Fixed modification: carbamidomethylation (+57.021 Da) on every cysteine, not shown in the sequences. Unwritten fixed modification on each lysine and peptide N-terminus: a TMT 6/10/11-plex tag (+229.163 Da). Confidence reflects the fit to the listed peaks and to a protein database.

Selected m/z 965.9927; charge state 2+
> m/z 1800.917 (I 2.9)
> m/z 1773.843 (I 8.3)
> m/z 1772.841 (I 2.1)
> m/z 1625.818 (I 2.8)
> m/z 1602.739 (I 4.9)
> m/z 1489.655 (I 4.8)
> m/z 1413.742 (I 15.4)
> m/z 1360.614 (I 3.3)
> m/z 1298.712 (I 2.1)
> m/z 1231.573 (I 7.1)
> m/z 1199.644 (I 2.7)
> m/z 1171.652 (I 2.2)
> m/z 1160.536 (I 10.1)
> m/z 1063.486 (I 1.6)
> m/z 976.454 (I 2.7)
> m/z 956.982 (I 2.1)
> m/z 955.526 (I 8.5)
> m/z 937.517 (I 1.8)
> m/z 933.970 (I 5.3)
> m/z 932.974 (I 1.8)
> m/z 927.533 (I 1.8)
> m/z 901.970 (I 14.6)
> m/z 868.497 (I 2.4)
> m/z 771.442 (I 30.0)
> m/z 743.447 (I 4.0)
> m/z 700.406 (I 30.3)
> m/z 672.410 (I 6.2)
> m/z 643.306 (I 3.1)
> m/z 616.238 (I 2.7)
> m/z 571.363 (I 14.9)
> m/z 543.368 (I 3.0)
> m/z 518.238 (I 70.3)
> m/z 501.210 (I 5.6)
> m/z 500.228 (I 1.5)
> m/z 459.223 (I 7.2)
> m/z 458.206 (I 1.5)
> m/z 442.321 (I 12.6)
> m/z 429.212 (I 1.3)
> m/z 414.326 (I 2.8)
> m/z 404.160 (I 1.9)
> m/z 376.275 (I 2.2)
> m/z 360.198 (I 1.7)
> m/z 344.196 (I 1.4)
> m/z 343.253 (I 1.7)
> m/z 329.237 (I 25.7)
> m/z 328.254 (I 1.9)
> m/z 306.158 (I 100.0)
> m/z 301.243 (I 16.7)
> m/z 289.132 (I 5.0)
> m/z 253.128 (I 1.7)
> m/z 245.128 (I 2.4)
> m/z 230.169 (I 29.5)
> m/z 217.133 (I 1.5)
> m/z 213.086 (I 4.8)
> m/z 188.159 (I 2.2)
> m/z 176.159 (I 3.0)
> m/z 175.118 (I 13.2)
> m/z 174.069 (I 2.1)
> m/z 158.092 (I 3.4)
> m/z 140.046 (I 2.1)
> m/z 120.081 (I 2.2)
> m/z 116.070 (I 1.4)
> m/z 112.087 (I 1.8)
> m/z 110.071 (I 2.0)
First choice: VIEEAPSPFVDPDMR
Est. probability: 99%
Chemical formula: C83[13C]4H136N19[15N]O27S; Precursor mass error: -0.0 ppm; Bonds covered: 12 of 14; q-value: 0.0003; From protein: Propionyl-CoA carboxylase alpha chain, mitochondrial (NEMVEDRAFT_v1g171935, A7SLP5); Residues: 274-288; Organism: Nematostella vectensis; Precursor neutral mass: 1929.971 Da
What each peak is: 112.087: immonium R-NH3 | 120.081: immonium F | 158.092: y1-NH3+ | 175.118: y1+ | 213.086: int(DP) | 217.133: int(PF-CO) | 230.169: cleaved tag | 245.128: int(PF) | 289.132: y2-NH3+ | 301.243: a1+ | 306.158: y2+ | 329.237: b1+ | 344.196: int(PFV) | 404.160: y3-NH3+ | 414.326: a2+ | 429.212: int(PSPF) | 442.321: b2+ | 459.223: int(PFVD) | 500.228: y4-H2O+ | 501.210: y4-NH3+ | 518.238: y4+ | 543.368: a3+ | 571.363: b3+ | 616.238: y5-NH3+ | 643.306: int(PSPFVD) | 672.410: a4+ | 700.406: b4+ | 743.447: a5+ | 771.442: b5+ | 868.497: b6+ | 927.533: a7+ | 937.517: b7-H2O+ | 955.526: b7+ | 956.982: precursor-H2O++ | 976.454: y8+ | 1063.486: y9+ | 1160.536: y10+ | 1171.652: a9+ | 1199.644: b9+ | 1231.573: y11+ | 1298.712: b10+ | 1360.614: y12+ | 1413.742: b11+ | 1489.655: y13+ | 1602.739: y14+ | 1625.818: b13+

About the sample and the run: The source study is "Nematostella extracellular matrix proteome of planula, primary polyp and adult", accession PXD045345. Origin (species): Nematostella vectensis. The sample: material: decellularized mesoglea (extracellular matrix). The sample was digested using trypsin. Spectra were acquired on Q Exactive.